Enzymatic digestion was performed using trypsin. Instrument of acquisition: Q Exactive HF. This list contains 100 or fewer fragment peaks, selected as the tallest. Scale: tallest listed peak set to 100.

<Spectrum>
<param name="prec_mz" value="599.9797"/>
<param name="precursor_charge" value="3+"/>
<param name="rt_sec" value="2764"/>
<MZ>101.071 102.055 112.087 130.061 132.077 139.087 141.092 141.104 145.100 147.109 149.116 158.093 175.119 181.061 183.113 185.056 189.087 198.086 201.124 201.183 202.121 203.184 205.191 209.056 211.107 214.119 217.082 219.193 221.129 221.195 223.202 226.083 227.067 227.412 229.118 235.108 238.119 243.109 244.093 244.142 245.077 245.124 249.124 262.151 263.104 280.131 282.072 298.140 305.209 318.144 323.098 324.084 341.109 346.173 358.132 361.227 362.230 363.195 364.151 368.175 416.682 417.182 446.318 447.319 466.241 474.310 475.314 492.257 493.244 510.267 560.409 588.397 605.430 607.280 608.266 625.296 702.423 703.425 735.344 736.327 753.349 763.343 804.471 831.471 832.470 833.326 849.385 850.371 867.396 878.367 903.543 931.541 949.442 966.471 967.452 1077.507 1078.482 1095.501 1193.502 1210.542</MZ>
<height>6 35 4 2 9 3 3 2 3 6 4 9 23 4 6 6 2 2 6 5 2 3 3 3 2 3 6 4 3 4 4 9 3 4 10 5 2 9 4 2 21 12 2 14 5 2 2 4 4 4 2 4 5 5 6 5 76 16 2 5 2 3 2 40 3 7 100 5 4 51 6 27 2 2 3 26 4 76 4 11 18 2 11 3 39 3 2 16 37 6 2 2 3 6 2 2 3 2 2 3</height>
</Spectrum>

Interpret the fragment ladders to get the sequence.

Since the precursor at m/z 599.9797 has charge 3+, its neutral mass is 1796.917 Da.

Reading from the C-terminal end, the y series starts at water plus a proton (19.018):
y1 175.119: +156.101 = R
y2 262.151: +87.032 = S
y3 363.195: +101.044 = T
y4 510.267: +147.072 = F
y5 625.296: +115.029 = D
y6 753.349: +128.053 = Q
y7 867.396: +114.047 = N
y8 966.471: +99.075 = V
y9 1095.501: +129.030 = E
y10 1210.542: +115.041 = D
MH+ - last y ion: 587.38 = an unread stretch

In the b series, reading runs from the N-terminus and begins at a proton (1.007):
b1 362.230: +361.223 = G with the terminal +304.21
b2 475.314: +113.084 = L/I
b3 588.397: +113.083 = L/I
b4 703.425: +115.028 = D
b5 832.470: +129.045 = E
b6 931.541: +99.071 = V

The sequence assigned to this spectrum is [iTRAQ8plex]-GLIDEVNQDFTSR, and its computed mass is 1796.921 Da. The masses do not tell L from I, so that choice is not read from the ladders.

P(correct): 99%
Peak identities:
mz,ion
175.12,y1
262.15,y2
363.20,y3
510.27,y4
625.30,y5
753.35,y6
867.40,y7
966.47,y8
1095.50,y9
1210.54,y10
362.23,b1
475.31,b2
588.40,b3
703.43,b4
832.47,b5
931.54,b6
158.09,y1-NH3
244.14,y2-H2O
245.12,y2-NH3
346.17,y3-NH3
492.26,y4-H2O
493.24,y4-NH3
607.28,y5-H2O
608.27,y5-NH3
735.34,y6-H2O
736.33,y6-NH3
368.18,y6-H2O++
849.39,y7-H2O
850.37,y7-NH3
949.44,y8-NH3
1077.51,y9-H2O
1078.48,y9-NH3
1193.50,y10-NH3
447.32,a2
560.41,a3
804.47,a5
903.54,a6
189.09,internal TS
201.12,internal ID-CO
214.12,internal VN
217.08,internal DE-CO
221.13,internal FT-CO
227.07,internal DE-H2O
229.12,internal ID
235.11,internal DF-CO
243.11,internal NQ
244.09,internal QD
245.08,internal DE
249.12,internal FT
263.10,internal DF
364.15,internal DFT
101.07,imm(Q)
102.06,imm(E)
112.09,imm(R-NH3)